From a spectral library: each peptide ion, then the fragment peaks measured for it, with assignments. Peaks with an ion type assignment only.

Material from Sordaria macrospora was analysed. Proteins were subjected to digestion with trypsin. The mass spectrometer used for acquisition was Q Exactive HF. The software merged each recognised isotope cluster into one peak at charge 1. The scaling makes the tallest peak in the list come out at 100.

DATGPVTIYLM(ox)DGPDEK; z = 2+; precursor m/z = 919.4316
187.071	15	b2
254.149	14	GPV internal
327.130	16	b4-H2O
355.197	15	TGPV internal
488.238	15	y4
545.256	49	y5
660.288	27	y6
807.317	29	y7
1083.467	100	y9
1132.547	20	y10-CH4SO
1196.546	41	y10
1233.602	24	y11-CH4SO
1297.600	76	y11
1493.721	18	y13
Reliability: very strong